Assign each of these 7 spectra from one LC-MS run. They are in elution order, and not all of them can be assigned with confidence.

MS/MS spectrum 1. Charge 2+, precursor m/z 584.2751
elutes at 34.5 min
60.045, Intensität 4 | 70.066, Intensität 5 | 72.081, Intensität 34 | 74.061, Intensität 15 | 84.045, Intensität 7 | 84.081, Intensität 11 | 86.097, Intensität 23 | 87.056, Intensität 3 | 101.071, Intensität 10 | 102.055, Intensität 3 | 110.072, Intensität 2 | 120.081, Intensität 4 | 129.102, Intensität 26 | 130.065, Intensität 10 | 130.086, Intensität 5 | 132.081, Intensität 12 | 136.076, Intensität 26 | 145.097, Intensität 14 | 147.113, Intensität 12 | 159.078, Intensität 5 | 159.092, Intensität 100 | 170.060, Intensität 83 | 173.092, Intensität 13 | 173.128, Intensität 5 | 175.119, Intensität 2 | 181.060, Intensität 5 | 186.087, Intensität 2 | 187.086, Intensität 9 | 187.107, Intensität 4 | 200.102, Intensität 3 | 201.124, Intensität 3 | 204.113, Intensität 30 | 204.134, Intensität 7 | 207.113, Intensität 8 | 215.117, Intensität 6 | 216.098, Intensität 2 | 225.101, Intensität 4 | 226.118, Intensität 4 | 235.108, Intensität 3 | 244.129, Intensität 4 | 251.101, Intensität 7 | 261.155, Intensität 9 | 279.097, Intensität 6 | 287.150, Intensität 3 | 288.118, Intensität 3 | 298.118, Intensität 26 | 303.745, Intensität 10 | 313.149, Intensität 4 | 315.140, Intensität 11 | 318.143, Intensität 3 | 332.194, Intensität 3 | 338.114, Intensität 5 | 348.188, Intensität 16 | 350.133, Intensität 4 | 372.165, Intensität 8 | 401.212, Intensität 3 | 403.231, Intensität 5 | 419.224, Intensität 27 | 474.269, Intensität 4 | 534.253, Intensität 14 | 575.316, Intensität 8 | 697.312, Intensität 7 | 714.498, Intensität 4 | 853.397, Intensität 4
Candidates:
- WQGVYN[+0.9840]ASNK - high, 99%
Precursor error: +0.0 ppm
Marked peaks: 60.045 (S immonium), 72.081 (V immonium), 84.045 (Q-NH3 immonium), 84.081 (K-NH3 immonium), 87.056 (N immonium), 101.071 (Q immonium), 129.102 (y1-H2O), 130.086 (y1-NH3), 136.076 (Y immonium), 147.113 (y1), 159.092 (W immonium), 186.087 (QG internal), 244.129 (y2-NH3), 251.101 (YN[+0.9840]-CO internal), 261.155 (y2), 279.097 (YN[+0.9840] internal), 287.150 (a2), 298.118 (b2-NH3), 315.140 (b2), 348.188 (y3), 350.133 (YN[+0.9840]A internal), 372.165 (b3), 401.212 (y4-H2O), 419.224 (y4), 534.253 (y5), 697.312 (y6), 853.397 (y8)

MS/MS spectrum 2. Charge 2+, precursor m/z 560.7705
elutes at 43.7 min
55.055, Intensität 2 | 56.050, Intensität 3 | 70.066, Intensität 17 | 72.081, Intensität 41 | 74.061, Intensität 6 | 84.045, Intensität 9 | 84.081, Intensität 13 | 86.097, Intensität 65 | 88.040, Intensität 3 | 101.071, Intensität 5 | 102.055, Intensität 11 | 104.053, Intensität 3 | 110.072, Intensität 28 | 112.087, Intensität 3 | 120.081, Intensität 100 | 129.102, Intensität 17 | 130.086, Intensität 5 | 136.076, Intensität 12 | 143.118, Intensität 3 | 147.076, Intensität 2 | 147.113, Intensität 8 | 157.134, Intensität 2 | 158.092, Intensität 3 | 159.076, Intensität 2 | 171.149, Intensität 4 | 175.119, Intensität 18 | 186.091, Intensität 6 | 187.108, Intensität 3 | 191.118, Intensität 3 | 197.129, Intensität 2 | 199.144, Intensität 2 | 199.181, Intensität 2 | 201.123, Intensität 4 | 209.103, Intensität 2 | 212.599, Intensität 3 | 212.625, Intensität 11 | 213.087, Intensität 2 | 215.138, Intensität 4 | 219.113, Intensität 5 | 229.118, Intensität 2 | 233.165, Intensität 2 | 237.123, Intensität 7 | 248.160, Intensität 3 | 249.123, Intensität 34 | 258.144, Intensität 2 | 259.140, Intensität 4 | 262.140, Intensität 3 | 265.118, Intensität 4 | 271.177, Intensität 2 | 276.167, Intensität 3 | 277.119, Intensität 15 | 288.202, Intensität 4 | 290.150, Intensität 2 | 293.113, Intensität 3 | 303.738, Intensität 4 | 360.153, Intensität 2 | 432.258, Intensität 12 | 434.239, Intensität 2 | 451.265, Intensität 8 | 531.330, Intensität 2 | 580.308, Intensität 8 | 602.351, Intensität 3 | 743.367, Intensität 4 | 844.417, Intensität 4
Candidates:
- FETYEYIR - high, 99%
Precursor error: +2.5 ppm
Marked peaks: 74.061 (T immonium), 84.045 (E-H2O immonium), 86.097 (L/I immonium), 102.055 (E immonium), 112.087 (R-NH3 immonium), 120.081 (F immonium), 136.076 (Y immonium), 158.092 (y1-NH3), 175.119 (y1), 237.123 (TY-CO internal), 249.123 (a2), 265.118 (TY internal), 271.177 (y2-NH3), 277.119 (b2), 288.202 (y2), 293.113 (YE internal), 360.153 (b3-H2O), 434.239 (y3-NH3), 451.265 (y3), 580.308 (y4), 743.367 (y5), 844.417 (y6)

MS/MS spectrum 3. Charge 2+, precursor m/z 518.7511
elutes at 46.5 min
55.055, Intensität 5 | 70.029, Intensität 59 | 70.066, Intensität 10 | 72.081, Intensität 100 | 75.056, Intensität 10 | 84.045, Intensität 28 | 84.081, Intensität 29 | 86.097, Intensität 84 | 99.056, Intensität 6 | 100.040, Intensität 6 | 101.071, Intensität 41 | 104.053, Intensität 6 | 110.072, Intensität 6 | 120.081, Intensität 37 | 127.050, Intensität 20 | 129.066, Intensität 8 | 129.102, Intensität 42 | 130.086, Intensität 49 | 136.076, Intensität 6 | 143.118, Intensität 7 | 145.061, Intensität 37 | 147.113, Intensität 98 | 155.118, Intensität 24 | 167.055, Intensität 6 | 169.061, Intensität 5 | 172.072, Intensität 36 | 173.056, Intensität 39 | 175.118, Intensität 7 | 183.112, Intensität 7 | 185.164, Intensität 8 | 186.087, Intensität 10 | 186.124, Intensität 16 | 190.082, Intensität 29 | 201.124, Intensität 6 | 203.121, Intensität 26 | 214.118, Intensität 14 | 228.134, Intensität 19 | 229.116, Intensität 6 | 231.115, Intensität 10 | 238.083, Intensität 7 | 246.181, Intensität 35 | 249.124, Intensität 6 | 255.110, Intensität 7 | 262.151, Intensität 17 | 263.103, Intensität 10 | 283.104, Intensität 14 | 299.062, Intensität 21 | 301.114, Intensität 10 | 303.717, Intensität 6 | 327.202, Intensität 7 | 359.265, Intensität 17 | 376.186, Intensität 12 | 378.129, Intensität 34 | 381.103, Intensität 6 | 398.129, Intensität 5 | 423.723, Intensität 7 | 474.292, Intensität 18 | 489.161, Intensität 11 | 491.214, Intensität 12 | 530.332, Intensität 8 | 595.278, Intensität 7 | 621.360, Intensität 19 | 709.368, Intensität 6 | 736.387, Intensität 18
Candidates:
- N[+0.9840]GQDFDLVK - high, 98%
Precursor error: +0.3 ppm
Marked peaks: 72.081 (V immonium), 84.045 (Q-NH3 immonium), 84.081 (K-NH3 immonium), 86.097 (L/I immonium), 101.071 (Q immonium), 120.081 (F immonium), 129.102 (y1-H2O), 130.086 (y1-NH3), 145.061 (a2), 147.113 (y1), 173.056 (b2), 186.087 (GQ internal), 246.181 (y2), 263.103 (DF internal), 283.104 (b3-H2O), 301.114 (b3), 359.265 (y3), 376.186 (FDL internal), 378.129 (DFD internal), 398.129 (b4-H2O), 423.723 (y7-H2O^2+), 474.292 (y4), 491.214 (DFDL internal), 621.360 (y5), 736.387 (y6)

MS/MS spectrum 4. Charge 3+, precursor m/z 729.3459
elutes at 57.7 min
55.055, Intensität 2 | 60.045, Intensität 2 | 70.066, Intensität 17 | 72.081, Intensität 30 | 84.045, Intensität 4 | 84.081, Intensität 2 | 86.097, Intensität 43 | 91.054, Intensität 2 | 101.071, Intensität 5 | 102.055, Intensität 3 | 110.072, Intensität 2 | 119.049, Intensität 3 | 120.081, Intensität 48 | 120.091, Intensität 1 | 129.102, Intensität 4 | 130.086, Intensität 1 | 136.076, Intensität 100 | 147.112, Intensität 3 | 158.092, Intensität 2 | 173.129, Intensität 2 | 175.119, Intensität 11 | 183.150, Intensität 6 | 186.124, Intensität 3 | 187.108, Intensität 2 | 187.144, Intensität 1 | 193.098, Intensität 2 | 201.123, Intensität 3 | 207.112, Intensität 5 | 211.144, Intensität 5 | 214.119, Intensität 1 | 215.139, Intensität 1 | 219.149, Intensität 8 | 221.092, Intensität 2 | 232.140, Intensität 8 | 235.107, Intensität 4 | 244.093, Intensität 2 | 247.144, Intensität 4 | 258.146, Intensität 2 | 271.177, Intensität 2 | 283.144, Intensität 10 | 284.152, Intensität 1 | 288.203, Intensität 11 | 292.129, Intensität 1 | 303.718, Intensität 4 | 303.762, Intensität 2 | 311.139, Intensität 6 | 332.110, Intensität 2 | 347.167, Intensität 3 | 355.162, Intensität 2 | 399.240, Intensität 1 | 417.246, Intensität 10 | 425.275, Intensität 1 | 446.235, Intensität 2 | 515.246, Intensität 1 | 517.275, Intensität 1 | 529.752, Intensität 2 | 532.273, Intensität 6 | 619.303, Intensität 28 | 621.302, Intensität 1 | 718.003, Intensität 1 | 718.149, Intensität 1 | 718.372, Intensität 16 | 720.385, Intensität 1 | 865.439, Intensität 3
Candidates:
- LSQDHGLDGYAYFVSDELR via the M+1 peak - fairly high, 90%
Marked peaks: 60.045 (S immonium), 72.081 (V immonium), 84.045 (E-H2O immonium), 86.097 (L/I immonium), 101.071 (Q immonium), 102.055 (E immonium), 110.072 (H immonium), 120.081 (F immonium), 136.076 (Y immonium), 158.092 (y1-NH3), 173.129 (a2), 175.119 (y1), 187.108 (VS internal), 193.098 (GY-CO internal), 201.123 (b2), 207.112 (YA-CO internal), 219.149 (FV-CO internal), 221.092 (GY internal), 235.107 (YA internal), 244.093 (QD internal), 247.144 (FV internal), 271.177 (y2-NH3), 288.203 (y2), 292.129 (GYA internal), 311.139 (b6-NH3^2+), 332.110 (SDE internal), 399.240 (y3-H2O), 417.246 (y3), 515.246 (y4-NH3), 532.273 (y4), 619.303 (y5), 718.372 (y6), 865.439 (y7)

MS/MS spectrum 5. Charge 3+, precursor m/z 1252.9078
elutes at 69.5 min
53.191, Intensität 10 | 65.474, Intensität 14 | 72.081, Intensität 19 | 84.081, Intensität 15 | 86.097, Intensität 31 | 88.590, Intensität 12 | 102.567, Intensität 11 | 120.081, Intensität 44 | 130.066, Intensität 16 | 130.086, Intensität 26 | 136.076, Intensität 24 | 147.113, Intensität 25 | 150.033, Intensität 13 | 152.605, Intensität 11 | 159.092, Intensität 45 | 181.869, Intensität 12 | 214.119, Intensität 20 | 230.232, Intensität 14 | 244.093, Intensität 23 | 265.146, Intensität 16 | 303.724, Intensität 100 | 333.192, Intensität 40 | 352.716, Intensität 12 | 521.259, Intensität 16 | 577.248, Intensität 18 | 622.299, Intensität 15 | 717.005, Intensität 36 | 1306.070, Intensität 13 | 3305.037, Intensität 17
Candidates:
- VNESFISSDEQQTGTEASFGSTWSLGTLSSTGMWK via the M+1 peak - low, 60%
Marked peaks: 72.081 (V immonium), 84.081 (K-NH3 immonium), 86.097 (L/I immonium), 120.081 (F immonium), 130.086 (y1-NH3), 147.113 (y1), 159.092 (W immonium), 214.119 (b2), 244.093 (NE internal), 333.192 (y2), 521.259 (y4), 622.299 (y5)

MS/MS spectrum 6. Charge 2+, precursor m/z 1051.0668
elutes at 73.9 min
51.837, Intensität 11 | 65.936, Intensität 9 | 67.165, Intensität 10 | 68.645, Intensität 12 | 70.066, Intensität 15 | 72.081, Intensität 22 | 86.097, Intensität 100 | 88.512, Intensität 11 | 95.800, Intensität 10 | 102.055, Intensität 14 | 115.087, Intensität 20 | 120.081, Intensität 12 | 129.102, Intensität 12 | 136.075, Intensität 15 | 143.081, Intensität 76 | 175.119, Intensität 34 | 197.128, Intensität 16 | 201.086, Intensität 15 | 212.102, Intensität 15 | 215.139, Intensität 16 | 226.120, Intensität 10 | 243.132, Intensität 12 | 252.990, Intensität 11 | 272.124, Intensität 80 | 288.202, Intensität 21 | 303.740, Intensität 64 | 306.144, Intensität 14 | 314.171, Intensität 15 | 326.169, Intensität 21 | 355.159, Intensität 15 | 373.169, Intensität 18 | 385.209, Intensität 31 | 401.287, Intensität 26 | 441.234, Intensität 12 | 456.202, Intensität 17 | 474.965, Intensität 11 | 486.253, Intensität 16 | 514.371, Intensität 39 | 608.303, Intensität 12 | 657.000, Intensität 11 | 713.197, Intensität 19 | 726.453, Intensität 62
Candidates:
- AAELTTGFLGDLADPDLIIR - fairly high, 85%
Precursor error: +4.2 ppm
Marked peaks: 70.066 (P immonium), 86.097 (L/I immonium), 102.055 (E immonium), 115.087 (a2), 120.081 (F immonium), 143.081 (b2), 175.119 (y1), 197.128 (LT-H2O internal), 201.086 (AE internal), 215.139 (LT internal), 243.132 (EL internal), 272.124 (b3), 288.202 (y2), 306.144 (TGF internal), 314.171 (AEL internal), 326.169 (PDL internal), 385.209 (b4), 401.287 (y3), 486.253 (b5), 514.371 (y4), 726.453 (y6)

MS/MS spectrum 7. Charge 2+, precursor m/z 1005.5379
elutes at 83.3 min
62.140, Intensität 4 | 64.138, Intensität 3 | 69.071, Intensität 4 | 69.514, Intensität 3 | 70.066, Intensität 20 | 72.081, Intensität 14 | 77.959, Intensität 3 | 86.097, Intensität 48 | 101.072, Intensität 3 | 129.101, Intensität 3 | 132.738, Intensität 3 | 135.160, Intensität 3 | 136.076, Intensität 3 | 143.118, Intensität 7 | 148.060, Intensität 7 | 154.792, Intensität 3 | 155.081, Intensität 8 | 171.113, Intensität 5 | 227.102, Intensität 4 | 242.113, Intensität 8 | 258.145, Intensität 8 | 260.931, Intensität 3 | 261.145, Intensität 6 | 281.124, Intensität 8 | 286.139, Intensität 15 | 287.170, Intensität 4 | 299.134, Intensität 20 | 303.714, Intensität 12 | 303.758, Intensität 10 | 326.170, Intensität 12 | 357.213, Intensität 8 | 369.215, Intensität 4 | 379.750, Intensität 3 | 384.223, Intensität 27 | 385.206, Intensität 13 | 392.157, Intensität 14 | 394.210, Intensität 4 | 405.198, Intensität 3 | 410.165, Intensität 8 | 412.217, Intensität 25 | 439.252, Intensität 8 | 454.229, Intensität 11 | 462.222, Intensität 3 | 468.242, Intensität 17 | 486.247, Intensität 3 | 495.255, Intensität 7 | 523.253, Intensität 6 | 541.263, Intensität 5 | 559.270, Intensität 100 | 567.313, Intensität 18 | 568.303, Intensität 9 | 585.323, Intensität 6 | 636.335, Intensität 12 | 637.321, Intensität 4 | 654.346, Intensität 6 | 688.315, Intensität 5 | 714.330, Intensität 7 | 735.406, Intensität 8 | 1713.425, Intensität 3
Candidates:
- N[+0.9840]GIVTVSVLPEVIEPGSGIE - fairly high, 90%
Precursor error: +2.2 ppm
Marked peaks: 70.066 (P immonium), 72.081 (V immonium), 86.097 (L/I immonium), 143.118 (GI-CO internal), 148.060 (y1), 155.081 (PG internal), 171.113 (GI internal), 227.102 (PE internal), 242.113 (PGS internal), 258.145 (a3), 261.145 (y2), 286.139 (b3), 299.134 (PGSG internal), 326.170 (PEV internal), 357.213 (a4), 385.206 (b4), 405.198 (y4), 412.217 (PGSGI internal), 439.252 (VLPE internal), 462.222 (y5), 468.242 (b5-H2O), 486.247 (b5), 541.263 (y6-H2O), 559.270 (y6), 567.313 (b6-H2O), 568.303 (b6-NH3), 585.323 (b6), 654.346 (b7-H2O), 688.315 (y7)

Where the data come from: Sample origin: Fructobacillus tropaeoli. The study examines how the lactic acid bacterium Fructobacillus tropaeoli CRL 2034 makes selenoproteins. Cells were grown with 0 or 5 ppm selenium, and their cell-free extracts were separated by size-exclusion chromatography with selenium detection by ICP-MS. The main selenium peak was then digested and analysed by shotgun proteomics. The sample: strain: CRL 2034; material: cell-free extract; medium: MRSf; time: 24 h growth; extract: size-exclusion chromatography selenium peak fraction, trypsin digest. Peptides were generated by digestion with trypsin. Instrument and fragmentation method: Q Exactive HF, HCD.